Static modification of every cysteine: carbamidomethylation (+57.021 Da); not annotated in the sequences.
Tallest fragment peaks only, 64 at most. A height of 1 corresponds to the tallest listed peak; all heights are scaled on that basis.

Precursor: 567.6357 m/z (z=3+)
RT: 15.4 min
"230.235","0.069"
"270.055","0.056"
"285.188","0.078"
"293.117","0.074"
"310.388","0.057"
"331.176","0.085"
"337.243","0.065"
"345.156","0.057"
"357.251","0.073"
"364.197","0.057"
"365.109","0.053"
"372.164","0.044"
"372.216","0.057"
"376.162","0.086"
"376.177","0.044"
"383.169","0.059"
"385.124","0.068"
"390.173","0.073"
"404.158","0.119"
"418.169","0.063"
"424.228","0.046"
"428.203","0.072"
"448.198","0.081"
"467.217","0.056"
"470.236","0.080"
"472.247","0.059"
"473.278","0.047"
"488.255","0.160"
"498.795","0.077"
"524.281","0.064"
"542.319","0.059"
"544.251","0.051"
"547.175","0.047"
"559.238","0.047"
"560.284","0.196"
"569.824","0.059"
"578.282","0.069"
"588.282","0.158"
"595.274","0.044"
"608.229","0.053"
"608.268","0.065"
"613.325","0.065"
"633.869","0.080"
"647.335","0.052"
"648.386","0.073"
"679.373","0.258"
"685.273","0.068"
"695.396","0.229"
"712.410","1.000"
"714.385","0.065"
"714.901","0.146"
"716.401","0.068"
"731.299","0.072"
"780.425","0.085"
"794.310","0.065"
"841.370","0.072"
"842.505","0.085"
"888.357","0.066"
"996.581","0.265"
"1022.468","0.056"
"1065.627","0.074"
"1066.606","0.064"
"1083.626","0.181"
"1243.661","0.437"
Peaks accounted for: y6 712.410 | y11 1243.661 | y9 996.581 | y6-NH3 695.396 | y10 1083.626 | int(CSGV) 404.158 | y4-NH3 470.236 | int(GVK) 285.188 | y9 2+ 498.795 | y10-H2O 1065.627 | y11-H2O 2+ 613.325 | y13 2+ 714.385 | y10-NH3 1066.606 | y10 2+ 542.319 | b4 345.156 | b13-H2O 2+ 647.335
Putative peptide: AAMAICSGVKPKPNTR
Certainty: 90%
Close rivals: n/a
PTMs: only the fixed ones
Formula: C71H125N23O21S2
Intensity explained: 44%
Bond coverage: 6 of 15
Measured neutral mass: 1699.885 Da
Order taken from the database: A1-M3, G8-K10, P11-R16

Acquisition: Protein cleavage by trypsin. Mass spectrometer: timsTOF Pro.